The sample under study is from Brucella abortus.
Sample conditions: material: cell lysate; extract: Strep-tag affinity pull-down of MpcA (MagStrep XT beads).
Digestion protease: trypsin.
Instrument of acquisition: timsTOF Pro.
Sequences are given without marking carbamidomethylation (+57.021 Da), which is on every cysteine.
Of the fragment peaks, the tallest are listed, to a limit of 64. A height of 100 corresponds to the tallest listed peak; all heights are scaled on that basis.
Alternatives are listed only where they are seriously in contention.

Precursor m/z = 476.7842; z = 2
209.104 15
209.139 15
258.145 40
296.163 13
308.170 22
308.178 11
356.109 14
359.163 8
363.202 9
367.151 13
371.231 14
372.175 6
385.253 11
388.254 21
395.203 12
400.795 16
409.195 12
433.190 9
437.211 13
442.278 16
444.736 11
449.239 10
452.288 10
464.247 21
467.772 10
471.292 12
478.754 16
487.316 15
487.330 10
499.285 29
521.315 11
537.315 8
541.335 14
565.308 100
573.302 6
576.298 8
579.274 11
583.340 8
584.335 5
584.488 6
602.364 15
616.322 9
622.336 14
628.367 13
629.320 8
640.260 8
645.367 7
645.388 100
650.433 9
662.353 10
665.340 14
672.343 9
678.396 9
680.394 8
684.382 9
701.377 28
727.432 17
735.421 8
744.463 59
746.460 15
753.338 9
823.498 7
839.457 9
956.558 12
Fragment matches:
m/z 209.10: b2+
m/z 258.15: y2-NH3+
m/z 308.17: b3+
m/z 371.23: y3-NH3+
m/z 388.25: y3+
m/z 395.20: b4+
m/z 467.77: p-H2O++
m/z 487.33: y4+
m/z 537.32: a6+
m/z 541.34: y5-NH3+
m/z 565.31: b6+
m/z 628.37: y6-NH3+
m/z 645.39: y6+
m/z 678.40: b7+
m/z 727.43: y7-NH3+
m/z 744.46: y7+
Proposed sequence: AHVSAVLQK [very strong]
Calculated monoisotopic mass: 951.5502 Da
Error: +3.9 ppm
Intensity explained: 46%
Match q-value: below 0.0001
Source protein: Flagellar transcriptional regulator FtcR (BruAb1_0341, Q57F43)
Protein positions: 182-190
Species: Brucella abortus
Measured neutral mass: 951.554 Da